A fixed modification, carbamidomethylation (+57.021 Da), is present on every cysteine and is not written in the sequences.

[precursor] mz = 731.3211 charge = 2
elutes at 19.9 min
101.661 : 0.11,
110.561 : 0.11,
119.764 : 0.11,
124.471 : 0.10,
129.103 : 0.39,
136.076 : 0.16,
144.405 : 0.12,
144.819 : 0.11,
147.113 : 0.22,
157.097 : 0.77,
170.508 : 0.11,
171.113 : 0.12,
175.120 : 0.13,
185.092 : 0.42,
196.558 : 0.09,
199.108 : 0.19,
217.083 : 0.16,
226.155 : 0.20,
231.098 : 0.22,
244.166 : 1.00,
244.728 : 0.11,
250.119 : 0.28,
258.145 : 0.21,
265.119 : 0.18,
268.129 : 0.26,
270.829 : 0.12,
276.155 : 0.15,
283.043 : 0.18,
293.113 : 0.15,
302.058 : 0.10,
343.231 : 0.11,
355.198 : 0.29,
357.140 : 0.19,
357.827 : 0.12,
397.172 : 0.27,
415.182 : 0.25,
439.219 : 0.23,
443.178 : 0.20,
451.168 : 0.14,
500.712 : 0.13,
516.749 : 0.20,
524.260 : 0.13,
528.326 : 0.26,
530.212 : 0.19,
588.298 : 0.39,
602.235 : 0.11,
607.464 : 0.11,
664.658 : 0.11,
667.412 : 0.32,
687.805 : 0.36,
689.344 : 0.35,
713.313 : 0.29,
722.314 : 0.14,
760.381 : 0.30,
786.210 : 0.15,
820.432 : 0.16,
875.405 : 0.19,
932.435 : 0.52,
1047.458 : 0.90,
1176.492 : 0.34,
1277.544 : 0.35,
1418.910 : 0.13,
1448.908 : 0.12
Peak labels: 129.103 -> y1-H2O, 147.113 -> y1, 157.097 -> a2, 171.113 -> PT-CO internal, 185.092 -> b2, 199.108 -> PT internal, 226.155 -> y2-H2O, 231.098 -> TE internal, 244.166 -> y2, 258.145 -> a3, 268.129 -> b3-H2O, 355.198 -> y3-H2O, 397.172 -> b4-H2O, 415.182 -> b4, 443.178 -> PTED internal, 530.212 -> b5, 588.298 -> y5, 687.805 -> y13++, 689.344 -> y6, 722.314 -> parent-H2O++, 760.381 -> y7, 875.405 -> y8, 932.435 -> y9, 1047.458 -> y10, 1176.492 -> y11, 1277.544 -> y12
Sequence: SPTEDGDATSQEPK, probability 99%
Formula: C58H92N16O28; Monoisotopic mass: 1460.6267 Da; Precursor mass error: +0.6 ppm; Backbone bonds with an ion: 11 of 13; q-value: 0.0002; Protein: AP-3 complex subunit delta-1 (AP3D1, A0A671VKA3); Neutral mass: 1460.628 Da; Order not shown by the fragments: S10-E12

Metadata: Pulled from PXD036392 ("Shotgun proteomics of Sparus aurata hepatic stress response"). This one is from Sparus aurata. Sample conditions: material: liver; trial: net handling; time: 45 days. Proteolysis was carried out with trypsin. The instrument was Q Exactive.